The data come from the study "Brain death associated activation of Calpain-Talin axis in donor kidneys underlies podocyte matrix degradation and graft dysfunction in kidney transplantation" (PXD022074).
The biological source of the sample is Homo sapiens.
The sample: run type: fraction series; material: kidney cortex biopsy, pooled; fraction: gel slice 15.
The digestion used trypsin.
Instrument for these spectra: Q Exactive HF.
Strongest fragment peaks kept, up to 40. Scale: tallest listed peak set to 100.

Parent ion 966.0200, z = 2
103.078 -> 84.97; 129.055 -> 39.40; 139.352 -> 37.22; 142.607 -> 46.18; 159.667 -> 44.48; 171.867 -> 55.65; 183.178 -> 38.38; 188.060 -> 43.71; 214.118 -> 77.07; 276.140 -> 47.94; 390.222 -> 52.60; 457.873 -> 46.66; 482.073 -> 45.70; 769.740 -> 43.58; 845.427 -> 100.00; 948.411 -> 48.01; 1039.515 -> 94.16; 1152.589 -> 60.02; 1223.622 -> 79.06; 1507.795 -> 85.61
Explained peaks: {"y8": 845.43, "y10": 1039.52, "y16": 1507.80, "y12": 1223.62, "b2": 214.12, "y11": 1152.59}
Best candidate: VNPLGGAVALGHPLGC(cam)TGAR(me)
Estimated probability: 35%
Measured neutral mass: 1930.025 Da